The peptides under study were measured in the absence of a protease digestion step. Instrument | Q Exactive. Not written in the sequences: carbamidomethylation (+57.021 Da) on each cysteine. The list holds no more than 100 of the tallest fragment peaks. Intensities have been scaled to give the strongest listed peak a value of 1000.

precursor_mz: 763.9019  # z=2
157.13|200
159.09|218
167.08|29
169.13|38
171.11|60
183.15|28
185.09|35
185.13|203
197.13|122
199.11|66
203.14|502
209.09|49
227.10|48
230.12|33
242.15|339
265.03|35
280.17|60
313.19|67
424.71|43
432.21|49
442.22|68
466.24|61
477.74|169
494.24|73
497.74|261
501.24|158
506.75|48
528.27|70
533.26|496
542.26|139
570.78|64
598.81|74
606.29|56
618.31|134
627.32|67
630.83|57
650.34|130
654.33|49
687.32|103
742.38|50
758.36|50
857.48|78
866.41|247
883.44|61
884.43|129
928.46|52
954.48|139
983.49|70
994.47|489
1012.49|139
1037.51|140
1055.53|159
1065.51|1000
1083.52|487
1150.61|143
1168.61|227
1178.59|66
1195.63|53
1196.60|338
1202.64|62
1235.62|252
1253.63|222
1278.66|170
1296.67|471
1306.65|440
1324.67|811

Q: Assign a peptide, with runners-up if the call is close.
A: EPVWRSEQAIGAIA
ID confidence: 99%

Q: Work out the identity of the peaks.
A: 159.09 imm. W; 169.13 PV-CO internal; 171.11 IG internal; 185.13 y2-H2O; 197.13 PV internal; 199.11 a2; 203.14 y2; 209.09 b2-H2O; 227.10 b2; 242.15 AIG internal; 313.19 y4-H2O; 494.24 b4-H2O; 497.74 b8-H2O^2; 501.24 RSEQ internal; 506.75 b8^2; 533.26 b9-H2O^2; 542.26 b9^2; 598.81 b10^2; 618.31 b11-H2O^2; 627.32 b11^2; 650.34 b5-H2O; 654.33 b12-NH3^2; 866.41 b7-H2O; 884.43 b7; 994.47 b8-H2O; 1012.49 b8; 1055.53 a9; 1065.51 b9-H2O; 1083.52 b9; 1168.61 a10; 1178.59 b10-H2O; 1196.60 b10; 1235.62 b11-H2O; 1253.63 b11; 1296.67 a12; 1306.65 b12-H2O; 1324.67 b12

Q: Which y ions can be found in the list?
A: y2.

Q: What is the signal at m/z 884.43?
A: That's b7 at m/z 884.43, in other words the first 7 residues (EPVWRSE), charge 1+.

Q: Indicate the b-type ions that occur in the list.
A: b2, b7, b8, b9, b10, b11 and b12.

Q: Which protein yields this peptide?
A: Plexin-C1 (Plxnc1, Q9QZC2, Mus musculus), residues 37 to 50.